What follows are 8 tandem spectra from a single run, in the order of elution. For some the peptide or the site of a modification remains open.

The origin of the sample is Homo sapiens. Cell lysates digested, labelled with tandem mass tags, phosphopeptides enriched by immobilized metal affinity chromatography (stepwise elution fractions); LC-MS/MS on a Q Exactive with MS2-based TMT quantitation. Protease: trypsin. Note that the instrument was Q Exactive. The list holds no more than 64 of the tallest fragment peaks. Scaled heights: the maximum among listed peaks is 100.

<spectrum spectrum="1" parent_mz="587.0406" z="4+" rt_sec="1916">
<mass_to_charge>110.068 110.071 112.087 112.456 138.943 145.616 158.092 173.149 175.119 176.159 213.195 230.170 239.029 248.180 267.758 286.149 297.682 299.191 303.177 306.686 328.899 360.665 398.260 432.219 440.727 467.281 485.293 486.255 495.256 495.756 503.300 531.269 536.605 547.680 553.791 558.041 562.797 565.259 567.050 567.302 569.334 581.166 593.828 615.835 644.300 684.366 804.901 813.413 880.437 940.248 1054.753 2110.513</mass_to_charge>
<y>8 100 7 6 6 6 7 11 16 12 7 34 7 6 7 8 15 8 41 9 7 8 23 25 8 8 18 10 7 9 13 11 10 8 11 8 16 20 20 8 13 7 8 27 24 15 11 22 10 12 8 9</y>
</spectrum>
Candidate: (+229.16)-S(+79.97)VSHGSNHTQK(+229.16)PDEQR 98%
Mods: a TMT 6/10/11-plex tag on the N-terminus, phosphorylation on S1 and a TMT 6/10/11-plex tag on K11; Precursor error: +0.3 ppm; Explained intensity: 56%; Protein match: Protein PRRC2C (PRRC2C, Q9Y520); Measured neutral mass: 2344.133 Da
Fragment matches: 110.071 (imm. H) | 303.177 (y2) | 230.170 (whole tag) | 615.835 (y8^2) | 432.219 (y3) | 644.300 (y5) | 398.260 (b2-98) | 813.413 (y12^2) | 565.259 (b3-18) | 485.293 (b3-98) | 175.119 (y1) | 684.366 (y9^2) | 804.901 (y12-17^2) | 440.727 (b7-98^2) | 286.149 (y2-17) | 360.665 (b4^2) | 158.092 (y1-17) | 112.087 (imm. R-17)

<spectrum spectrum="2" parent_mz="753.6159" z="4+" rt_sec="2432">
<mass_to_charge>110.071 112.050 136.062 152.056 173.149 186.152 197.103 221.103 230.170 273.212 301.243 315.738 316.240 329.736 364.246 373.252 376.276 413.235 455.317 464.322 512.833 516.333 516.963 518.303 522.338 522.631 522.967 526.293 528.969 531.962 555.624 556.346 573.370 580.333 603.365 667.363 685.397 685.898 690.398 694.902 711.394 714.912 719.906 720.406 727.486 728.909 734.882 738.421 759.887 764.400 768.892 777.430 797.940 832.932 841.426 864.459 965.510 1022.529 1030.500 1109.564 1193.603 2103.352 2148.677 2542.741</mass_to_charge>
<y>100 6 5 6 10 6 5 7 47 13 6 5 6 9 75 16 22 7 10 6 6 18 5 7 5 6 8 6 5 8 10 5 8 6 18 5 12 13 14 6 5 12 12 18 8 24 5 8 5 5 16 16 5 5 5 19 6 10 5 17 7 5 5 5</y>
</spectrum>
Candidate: (+229.16)-AK(+229.16)S(+79.97)PISSGSGGSHM(+15.99)SGTSSSSGM(+15.99)K(+229.16) 90%
Mods: a TMT 6/10/11-plex tag on the N-terminus, a TMT 6/10/11-plex tag on K2, phosphorylation on S3, oxidation on M14, oxidation on M23 and a TMT 6/10/11-plex tag on K24; Precursor error: -0.0 ppm; Explained intensity: 65%; Protein match: Mediator of RNA polymerase II transcription subunit 1 (MED1, Q15648); Measured neutral mass: 3010.434 Da
Fragment matches: 110.071 (imm. H) | 364.246 (b3-98^2) | 230.170 (whole tag) | 728.909 (b12-98^2) | 376.276 (y1) | 864.459 (y7-64) | 603.365 (y4-64) | 516.333 (y3-64) | 1109.564 (y10-64) | 768.892 (b12-18^2) | 777.430 (y6-64) | 690.398 (y5-64) | 685.898 (b11-98^2 iso1) | 273.212 (a1) | 685.397 (b11-98^2) | 1022.529 (y9-64) | 329.736 (b2^2) | 727.486 (b3-98) | 413.235 (b3^2) | 518.303 (b5^2) | 965.510 (y8-64) | 580.333 (y3) | 512.833 (b6-98^2) | 841.426 (y6) | 556.346 (b7-98^2) | 667.363 (y4)

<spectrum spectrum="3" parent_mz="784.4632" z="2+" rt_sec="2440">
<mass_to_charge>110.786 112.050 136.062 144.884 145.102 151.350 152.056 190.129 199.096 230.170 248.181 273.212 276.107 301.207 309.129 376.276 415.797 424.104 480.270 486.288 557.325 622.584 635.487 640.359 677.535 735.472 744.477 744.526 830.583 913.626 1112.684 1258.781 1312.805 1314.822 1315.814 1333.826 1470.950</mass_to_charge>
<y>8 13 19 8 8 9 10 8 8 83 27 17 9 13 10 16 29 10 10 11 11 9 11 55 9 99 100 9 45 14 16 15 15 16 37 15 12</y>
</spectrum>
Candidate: (+229.16)-AAGGAT(+79.97)PK(+229.16)K(+229.16) 99%
Mods: a TMT 6/10/11-plex tag on the N-terminus, phosphorylation on T6, a TMT 6/10/11-plex tag on K8 and a TMT 6/10/11-plex tag on K9; Precursor error: +1.0 ppm; Explained intensity: 45%; Protein match: Histone H1.2 (H1-2, P16403); Measured neutral mass: 1566.912 Da
Fragment matches: 735.472 (precursor-98^2) | 230.170 (whole tag) | 640.359 (b6-98) | 830.583 (y3) | 273.212 (a1) | 376.276 (y1) | 913.626 (y4-98) | 301.207 (b1) | 557.325 (b5) | 486.288 (b4)

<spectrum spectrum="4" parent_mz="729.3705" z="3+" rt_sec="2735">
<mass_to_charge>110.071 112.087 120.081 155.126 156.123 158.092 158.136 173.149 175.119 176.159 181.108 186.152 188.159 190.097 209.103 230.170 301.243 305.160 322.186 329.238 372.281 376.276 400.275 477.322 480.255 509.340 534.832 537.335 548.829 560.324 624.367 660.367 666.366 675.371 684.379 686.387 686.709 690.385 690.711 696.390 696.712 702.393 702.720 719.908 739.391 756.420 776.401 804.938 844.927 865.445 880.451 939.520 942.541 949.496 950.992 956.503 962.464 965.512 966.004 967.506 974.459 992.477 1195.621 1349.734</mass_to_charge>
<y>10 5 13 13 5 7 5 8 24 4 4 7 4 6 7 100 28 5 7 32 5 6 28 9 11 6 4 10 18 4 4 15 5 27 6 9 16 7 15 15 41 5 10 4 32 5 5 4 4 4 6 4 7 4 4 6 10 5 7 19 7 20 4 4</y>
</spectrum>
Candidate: (+229.16)-VAHSDK(+229.16)PGSTST(+79.97)ASFR 35% / (+229.16)-VAHSDK(+229.16)PGS(+79.97)TSTASFR 25% / (+229.16)-VAHSDK(+229.16)PGSTS(+79.97)TASFR 25% / (+229.16)-VAHSDK(+229.16)PGST(+79.97)STASFR 5%
Too few site-determining ions to place the modification firmly.
Protein match: Vesicle-associated membrane protein-associated protein A (VAPA, Q9P0L0); Measured neutral mass: 2185.090 Da
Fragment matches for the leading candidate: 230.170 (whole tag) | 696.712 (precursor-98^3) | 329.238 (b1) | 739.391 (b5) | 400.275 (b2) | 301.243 (a1) | 675.371 (y11-98^2) | 175.119 (y1) | 992.477 (y10-98) | 548.829 (b6^2) | 120.081 (imm. F) | 480.255 (y4) | 110.071 (imm. H) | 537.335 (b3) | 158.092 (y1-17) | 322.186 (y2) | 209.103 (AH internal) | 509.340 (a3) | 305.160 (y2-17) | 372.281 (a2) | 112.087 (imm. R-17) | 776.401 (y13-98^2) | 719.908 (b10^2) | 624.367 (b4) | 804.938 (b12-98^2) | 181.108 (AH-28 internal) | 560.324 (SDK(+229.16) internal) | 844.927 (b12-18^2) | 1349.734 (y11-98)

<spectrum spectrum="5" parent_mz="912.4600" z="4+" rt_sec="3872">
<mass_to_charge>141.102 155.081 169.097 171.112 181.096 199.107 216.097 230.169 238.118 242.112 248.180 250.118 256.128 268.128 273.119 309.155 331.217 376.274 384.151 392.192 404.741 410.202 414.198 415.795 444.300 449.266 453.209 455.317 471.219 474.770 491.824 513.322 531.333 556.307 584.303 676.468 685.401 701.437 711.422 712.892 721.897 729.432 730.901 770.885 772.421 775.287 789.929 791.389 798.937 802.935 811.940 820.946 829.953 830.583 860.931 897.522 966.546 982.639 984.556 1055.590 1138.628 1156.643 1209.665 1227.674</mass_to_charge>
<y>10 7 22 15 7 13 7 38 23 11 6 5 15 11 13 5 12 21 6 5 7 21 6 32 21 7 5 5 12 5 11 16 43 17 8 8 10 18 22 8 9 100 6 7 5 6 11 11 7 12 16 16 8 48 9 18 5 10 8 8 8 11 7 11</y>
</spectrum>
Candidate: (+229.16)-TLSPTPASATAPTS(+79.97)QGIPTS(+79.97)DEESTPK(+229.16)K(+229.16) 25% / (+229.16)-TLSPTPASATAPT(+79.97)SQGIPTS(+79.97)DEESTPK(+229.16)K(+229.16) 20% / (+229.16)-TLSPTPASATAPTS(+79.97)QGIPTSDEEST(+79.97)PK(+229.16)K(+229.16) 10% / (+229.16)-TLSPTPASATAPT(+79.97)SQGIPTSDEEST(+79.97)PK(+229.16)K(+229.16) 5%
Too few site-determining ions to place the modification firmly.
Measured neutral mass: 3645.811 Da
Fragment matches for the leading candidate: 729.432 (b5) | 830.583 (y3) | 531.333 (b3) | 230.169 (whole tag) | 415.795 (y3^2) | 238.118 (PAS-18 internal) | 169.097 (PA internal) | 711.422 (b5-18) | 444.300 (b2) | 376.274 (y1) | 897.522 (b7) | 701.437 (a5) | 513.322 (b3-18) | 256.128 (PAS internal) | 171.112 (GI internal) | 199.107 (PT internal) | 331.217 (b1) | 1156.643 (b10) | 1227.674 (b11) | 141.102 (PA-28 internal) | 829.953 (y11-98^2) | 1055.590 (b9) | 1138.628 (b10-18) | 984.556 (b8) | 181.096 (PT-18 internal) | 770.885 (y9-18^2) | 1209.665 (b11-18) | 730.901 (y9-98^2) | 966.546 (b8-18) | 455.317 (PK(+229.16) internal)

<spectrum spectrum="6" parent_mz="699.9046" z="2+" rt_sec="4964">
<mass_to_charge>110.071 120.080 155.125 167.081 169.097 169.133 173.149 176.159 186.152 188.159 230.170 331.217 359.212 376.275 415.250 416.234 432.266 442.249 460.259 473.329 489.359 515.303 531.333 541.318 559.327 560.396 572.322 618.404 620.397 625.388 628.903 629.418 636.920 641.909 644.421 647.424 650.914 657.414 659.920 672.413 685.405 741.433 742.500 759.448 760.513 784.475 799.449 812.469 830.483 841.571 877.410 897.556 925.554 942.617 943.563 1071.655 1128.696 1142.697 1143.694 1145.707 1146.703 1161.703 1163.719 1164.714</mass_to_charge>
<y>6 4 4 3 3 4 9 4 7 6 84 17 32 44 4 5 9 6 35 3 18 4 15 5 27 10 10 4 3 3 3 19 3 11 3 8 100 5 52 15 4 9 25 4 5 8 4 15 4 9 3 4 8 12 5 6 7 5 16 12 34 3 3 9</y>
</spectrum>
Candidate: (+229.16)-ETVLS(+79.97)ALK(+229.16) 99%
Mods: a TMT 6/10/11-plex tag on the N-terminus, phosphorylation on S5 and a TMT 6/10/11-plex tag on K8; Precursor error: +0.7 ppm; Explained intensity: 63%; Measured neutral mass: 1397.795 Da
Fragment matches: 650.914 (precursor-98^2) | 230.170 (whole tag) | 376.275 (y1) | 460.259 (b2) | 359.212 (b1) | 559.327 (b3) | 742.500 (y5-98) | 629.418 (y4-98) | 489.359 (y2) | 331.217 (a1) | 672.413 (b4) | 531.333 (a3) | 812.469 (b6-98) | 942.617 (y7-98) | 560.396 (y3) | 432.266 (a2) | 741.433 (b5-98) | 841.571 (y6-98) | 925.554 (b7-98) | 442.249 (b2-18) | 541.318 (b3-18) | 644.421 (a4)

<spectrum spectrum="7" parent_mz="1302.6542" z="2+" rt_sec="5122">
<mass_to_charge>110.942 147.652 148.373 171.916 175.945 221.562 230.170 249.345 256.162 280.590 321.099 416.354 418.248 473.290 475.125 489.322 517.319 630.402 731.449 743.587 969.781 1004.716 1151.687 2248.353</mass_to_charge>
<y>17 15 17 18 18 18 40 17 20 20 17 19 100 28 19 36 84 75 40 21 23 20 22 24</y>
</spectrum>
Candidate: (+229.16)-STVLTPMFVETQASQGTLQT(+79.97)R 60%
Measured neutral mass: 2603.294 Da
Fragment matches: 418.248 (b2) | 517.319 (b3) | 630.402 (b4) | 731.449 (b5) | 230.170 (whole tag) | 489.322 (a3)

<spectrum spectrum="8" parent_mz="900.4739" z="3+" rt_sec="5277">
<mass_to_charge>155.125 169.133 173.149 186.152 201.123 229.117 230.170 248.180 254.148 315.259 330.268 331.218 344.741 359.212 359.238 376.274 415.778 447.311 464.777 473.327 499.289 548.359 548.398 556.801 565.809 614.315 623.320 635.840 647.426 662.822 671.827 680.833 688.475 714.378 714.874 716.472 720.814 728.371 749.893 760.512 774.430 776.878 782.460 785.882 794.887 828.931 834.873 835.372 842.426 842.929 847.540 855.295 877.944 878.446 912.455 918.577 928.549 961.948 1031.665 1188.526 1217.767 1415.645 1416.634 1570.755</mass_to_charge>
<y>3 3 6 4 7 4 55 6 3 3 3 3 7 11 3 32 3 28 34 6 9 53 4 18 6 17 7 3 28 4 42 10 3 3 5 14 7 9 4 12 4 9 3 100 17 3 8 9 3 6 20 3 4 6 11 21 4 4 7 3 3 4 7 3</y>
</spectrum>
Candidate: (+229.16)-EK(+229.16)PDS(+79.97)DDDLDIASLVTAK(+229.16) 99%
Mods: a TMT 6/10/11-plex tag on the N-terminus, a TMT 6/10/11-plex tag on K2, phosphorylation on S5 and a TMT 6/10/11-plex tag on K18; Precursor error: +2.8 ppm; Explained intensity: 77%; Protein match: Leucine zipper protein 1 (LUZP1, Q86V48); Measured neutral mass: 2698.400 Da
Fragment matches: 785.882 (b10-98^2) | 230.170 (whole tag) | 548.359 (y3) | 671.827 (b8-98^2) | 464.777 (b4^2) | 376.274 (y1) | 647.426 (y4) | 447.311 (y2) | 918.577 (y7) | 847.540 (y6) | 556.801 (b6-98^2) | 614.315 (b7-98^2) | 716.472 (b2) | 760.512 (y5) | 359.212 (b1) | 728.371 (b9-98^2) | 835.372 (b10^2 iso1) | 499.289 (b5-98^2) | 834.873 (b10^2) | 720.814 (b8^2) | 201.123 (SL internal) | 1031.665 (y8) | 878.446 (b12-98^2 iso1) | 842.929 (b11-98^2 iso1) | 877.944 (b12-98^2) | 229.117 (DL internal) | 928.549 (b4) | 688.475 (a2) | 1570.755 (b10-98) | 842.426 (b11-98^2) | 331.218 (a1)